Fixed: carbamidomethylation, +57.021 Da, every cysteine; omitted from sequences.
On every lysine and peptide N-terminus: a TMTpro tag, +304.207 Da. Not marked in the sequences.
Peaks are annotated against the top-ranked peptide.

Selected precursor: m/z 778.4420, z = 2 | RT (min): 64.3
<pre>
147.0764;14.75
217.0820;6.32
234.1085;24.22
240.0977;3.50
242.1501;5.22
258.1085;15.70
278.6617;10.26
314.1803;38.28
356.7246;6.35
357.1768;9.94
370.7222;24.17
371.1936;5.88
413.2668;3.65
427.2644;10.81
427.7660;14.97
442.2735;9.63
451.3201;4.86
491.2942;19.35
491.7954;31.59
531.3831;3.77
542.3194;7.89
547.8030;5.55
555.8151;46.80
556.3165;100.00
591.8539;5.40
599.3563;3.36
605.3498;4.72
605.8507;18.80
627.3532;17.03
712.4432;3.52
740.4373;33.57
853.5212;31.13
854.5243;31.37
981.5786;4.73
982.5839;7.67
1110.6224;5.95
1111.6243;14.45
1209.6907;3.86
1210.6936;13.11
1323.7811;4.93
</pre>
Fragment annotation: 147.0764 (y1 +Q), 234.1085 (y2 +S), 442.2735 (b1 +H), 556.3165 (b2 +N), 627.3532 (b3 +A), 740.4373 (b4 +L), 853.5212 (b5 +I), 427.2644 (b5++), 981.5786 (b6 +Q), 491.2942 (b6++), 1110.6224 (b7 +E), 555.8151 (b7++), 1209.6907 (b8 +V), 605.3498 (b8++), 217.0820 (y2-NH3), 599.3563 (a3), 712.4432 (a4), 240.0977 (QE-H2O internal), 242.1501 (IQ internal), 258.1085 (QE internal), 357.1768 (QEV internal), 371.1936 (IQE internal), 854.5243 (b5 isotope)
Interpretation: HNALIQEVISQ (very strong, 99%)
Modified residues: only the fixed ones
Formula: C62[13C]7H115N17[15N]2O21
Theoretical neutral mass: 1554.8690 Da
Intensity explained: 66%
Bond coverage: 10 of 10
Protein: Cullin-2 (Cul2, Q9D4H8)
Taxon: Mus musculus
Observed mass: 1554.869 Da
Termini: one end was not made by the enzyme

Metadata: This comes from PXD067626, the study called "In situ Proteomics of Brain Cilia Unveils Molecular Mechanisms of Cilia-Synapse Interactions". Sample organism: Mus musculus. Experimental condition: extract: streptavidin-enriched biotinylated proteins; fraction: fraction 5. The protease here was trypsin. Precursors were fragmented using HCD.